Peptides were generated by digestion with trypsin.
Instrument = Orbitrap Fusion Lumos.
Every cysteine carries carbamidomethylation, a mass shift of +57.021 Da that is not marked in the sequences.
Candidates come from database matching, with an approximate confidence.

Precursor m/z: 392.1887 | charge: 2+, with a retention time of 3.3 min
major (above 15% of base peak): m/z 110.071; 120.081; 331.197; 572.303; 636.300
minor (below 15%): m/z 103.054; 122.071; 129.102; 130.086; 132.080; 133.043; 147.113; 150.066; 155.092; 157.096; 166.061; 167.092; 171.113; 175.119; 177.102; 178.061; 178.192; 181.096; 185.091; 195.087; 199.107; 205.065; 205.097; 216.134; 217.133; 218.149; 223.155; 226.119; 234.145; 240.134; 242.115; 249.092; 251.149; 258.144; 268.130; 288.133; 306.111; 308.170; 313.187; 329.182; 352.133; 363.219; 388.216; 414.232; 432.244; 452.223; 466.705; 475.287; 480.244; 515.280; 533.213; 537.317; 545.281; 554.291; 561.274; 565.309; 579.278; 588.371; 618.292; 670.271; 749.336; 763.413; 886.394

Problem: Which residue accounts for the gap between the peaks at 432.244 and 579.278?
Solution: The residue matching the gap of 147.034 is methionine (M) with oxidation, residue mass 147.035.

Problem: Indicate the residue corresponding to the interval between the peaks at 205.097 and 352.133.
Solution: A difference of 147.036 is observed; it matches methionine (M) with oxidation, residue mass 147.035.

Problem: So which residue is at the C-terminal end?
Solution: Lysine, K.

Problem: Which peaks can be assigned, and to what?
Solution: 120.08 (Imm-F), 129.10 (y1-18), 130.09 (y1-17), 147.11 (y1), 157.10 (int(PS-28)), 171.11 (int(TP-28)), 177.10 (a2), 181.10 (int(TP-18)), 185.09 (int(PS)), 199.11 (int(TP)), 205.07 (int(GM[Oxidation])), 205.10 (b2), 216.13 (y2-18), 234.15 (y2), 249.09 (int(M[Oxidation]T)), 288.13 (b3-64), 306.11 (int(GM[Oxidation]T)), 313.19 (y3-18), 331.20 (y3), 352.13 (b3), 414.23 (y4-18), 432.24 (y4), 515.28 (y5-64), 561.27 (y5-18), 572.30 (y6-64), 579.28 (y5), 618.29 (y6-18), 636.30 (y6)

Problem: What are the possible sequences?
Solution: FGM[Oxidation]TPSK (confidence 99%)

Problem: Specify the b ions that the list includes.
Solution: b2 and b3.